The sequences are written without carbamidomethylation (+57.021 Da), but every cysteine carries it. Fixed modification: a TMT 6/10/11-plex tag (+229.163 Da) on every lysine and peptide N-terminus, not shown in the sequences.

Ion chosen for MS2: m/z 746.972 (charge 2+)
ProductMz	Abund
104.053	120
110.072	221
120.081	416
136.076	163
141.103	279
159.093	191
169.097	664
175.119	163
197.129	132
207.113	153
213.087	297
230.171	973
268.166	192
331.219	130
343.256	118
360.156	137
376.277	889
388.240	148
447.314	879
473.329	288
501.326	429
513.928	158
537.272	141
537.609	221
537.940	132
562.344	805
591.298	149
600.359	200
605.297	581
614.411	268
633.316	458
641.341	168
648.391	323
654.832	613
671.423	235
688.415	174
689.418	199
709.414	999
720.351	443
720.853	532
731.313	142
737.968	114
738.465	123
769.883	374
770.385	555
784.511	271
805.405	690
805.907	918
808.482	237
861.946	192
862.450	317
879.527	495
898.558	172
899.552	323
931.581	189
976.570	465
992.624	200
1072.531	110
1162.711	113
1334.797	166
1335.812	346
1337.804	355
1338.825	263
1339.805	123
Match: TGLLGIFWK
Reliability: 99%
Mods: only the fixed ones
Chemical formula: C68[13C]8H119N13[15N]2O15
Theoretical neutral mass: 1491.9219 Da
Bond coverage: 8 of 8
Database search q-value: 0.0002
Assigned peaks:
120.081  imm F
159.093  imm W
230.171  tag ion
331.219  b(1)
376.277  y(1)
388.240  b(2)
473.329  a(3)
501.326  b(3)
562.344  y(2)
614.411  b(4)
671.423  b(5)
709.414  y(3)
737.968  p-H2O^2+
738.465  p-NH3^2+
784.511  b(6)
879.527  y(5)
931.581  b(7)
992.624  y(6)
1162.711  y(8)

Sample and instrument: The sample is from Rattus norvegicus. Recorded for this sample: material: adenohypophysis; multiplexed conditions: negative control and GnRH (gonadorelin) treated. The sample was digested using trypsin. MS2 spectra: HCD, acquired on Q Exactive HF.